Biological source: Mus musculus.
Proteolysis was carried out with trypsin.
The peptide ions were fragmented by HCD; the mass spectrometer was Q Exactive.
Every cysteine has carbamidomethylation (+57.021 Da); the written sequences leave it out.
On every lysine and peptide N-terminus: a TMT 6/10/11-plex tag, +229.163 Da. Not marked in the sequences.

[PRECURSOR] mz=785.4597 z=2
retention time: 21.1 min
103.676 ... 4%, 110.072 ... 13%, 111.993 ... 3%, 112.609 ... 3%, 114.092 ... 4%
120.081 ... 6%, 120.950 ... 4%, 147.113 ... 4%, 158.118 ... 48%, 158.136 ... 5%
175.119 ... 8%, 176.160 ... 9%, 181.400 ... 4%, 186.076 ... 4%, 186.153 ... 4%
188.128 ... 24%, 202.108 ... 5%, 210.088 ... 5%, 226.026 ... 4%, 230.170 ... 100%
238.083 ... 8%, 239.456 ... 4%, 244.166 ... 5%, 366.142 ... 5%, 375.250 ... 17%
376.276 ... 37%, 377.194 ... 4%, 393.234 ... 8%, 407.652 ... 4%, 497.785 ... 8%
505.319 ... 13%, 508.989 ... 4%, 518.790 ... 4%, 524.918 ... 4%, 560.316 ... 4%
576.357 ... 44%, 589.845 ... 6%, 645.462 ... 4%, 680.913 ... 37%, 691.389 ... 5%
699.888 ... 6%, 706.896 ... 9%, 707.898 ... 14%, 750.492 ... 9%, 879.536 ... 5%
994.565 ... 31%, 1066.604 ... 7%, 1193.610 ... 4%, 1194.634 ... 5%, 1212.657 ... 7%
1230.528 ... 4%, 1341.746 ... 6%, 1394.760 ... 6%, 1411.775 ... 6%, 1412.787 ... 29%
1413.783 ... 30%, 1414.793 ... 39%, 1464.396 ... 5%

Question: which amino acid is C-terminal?
It is lysine (K).

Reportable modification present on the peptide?
The answer is no.

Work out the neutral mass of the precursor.
Take the m/z, subtract 1.00728, multiply what remains by 2, and you get 1568.905 Da.

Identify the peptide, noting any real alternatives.
1. YKEDAEK (0.95)

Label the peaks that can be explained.
230.170 (cleaved tag), 376.276 (y1), 393.234 (b1), 497.785 (b4 2+), 505.319 (y2), 576.357 (y3), 691.389 (y4), 750.492 (b2), 879.536 (b3), 994.565 (b4), 1194.634 (b6)

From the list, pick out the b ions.
b1, b2, b3, b4 and b6.